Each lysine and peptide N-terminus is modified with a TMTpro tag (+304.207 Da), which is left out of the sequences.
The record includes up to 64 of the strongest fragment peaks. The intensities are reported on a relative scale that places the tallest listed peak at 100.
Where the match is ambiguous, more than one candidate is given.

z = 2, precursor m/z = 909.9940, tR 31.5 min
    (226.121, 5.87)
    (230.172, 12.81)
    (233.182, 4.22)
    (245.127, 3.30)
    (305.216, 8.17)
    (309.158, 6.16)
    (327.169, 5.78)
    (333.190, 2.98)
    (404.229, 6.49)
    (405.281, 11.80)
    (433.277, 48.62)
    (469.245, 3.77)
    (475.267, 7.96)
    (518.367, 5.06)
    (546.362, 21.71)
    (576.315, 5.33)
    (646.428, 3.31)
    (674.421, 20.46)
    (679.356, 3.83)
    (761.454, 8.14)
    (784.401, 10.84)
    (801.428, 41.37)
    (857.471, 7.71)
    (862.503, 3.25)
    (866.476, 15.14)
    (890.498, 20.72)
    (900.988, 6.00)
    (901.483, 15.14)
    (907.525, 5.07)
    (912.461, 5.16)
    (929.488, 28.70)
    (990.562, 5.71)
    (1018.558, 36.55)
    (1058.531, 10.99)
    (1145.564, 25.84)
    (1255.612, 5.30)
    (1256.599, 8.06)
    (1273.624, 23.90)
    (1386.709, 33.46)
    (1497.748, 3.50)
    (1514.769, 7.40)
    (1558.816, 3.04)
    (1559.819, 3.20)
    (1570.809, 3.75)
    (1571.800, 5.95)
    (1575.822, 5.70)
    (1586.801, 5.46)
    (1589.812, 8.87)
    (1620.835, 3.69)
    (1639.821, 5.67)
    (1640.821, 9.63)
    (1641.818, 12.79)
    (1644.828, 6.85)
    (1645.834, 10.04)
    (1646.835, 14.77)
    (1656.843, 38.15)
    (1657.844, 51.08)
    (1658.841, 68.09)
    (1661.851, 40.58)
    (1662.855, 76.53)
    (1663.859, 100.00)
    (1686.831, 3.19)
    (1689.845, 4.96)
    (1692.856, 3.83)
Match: QLQSEQPQTAAARS [very strong]
Modifications: only the fixed ones | Elemental formula: C69[13C]7H128N22[15N]2O27 | Error: +9.8 ppm | Intensity explained: 46% | Backbone bonds with an ion: 11 of 13 | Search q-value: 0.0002 | Taxon: Mus musculus | Order not shown by the fragments: P7-Q8, A12-R13
Peak identities:
226.121  int. QP
245.127  y2-NH3
305.216  intact tag
309.158  int. PQT-H2O
327.169  int. PQT
333.190  y3
404.229  y4
405.281  a1
433.277  b1
469.245  int. PQTAA
475.267  y5
518.367  a2
546.362  b2
576.315  y6
646.428  a3
674.421  b3
761.454  b4
784.401  y8-NH3
801.428  y8
857.471  b13^2+
862.503  a5
890.498  b5
900.988  p-H2O^2+
901.483  p-NH3^2+
912.461  y9-NH3
929.488  y9
990.562  a6
1018.558  b6
1058.531  y10
1145.564  y11
1255.612  y12-H2O
1256.599  y12-NH3
1273.624  y12
1386.709  y13

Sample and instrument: The sample analysed here came from Mus musculus. Digestion protease: trypsin. Mass spectrometer Orbitrap Exploris 480, fragmentation HCD.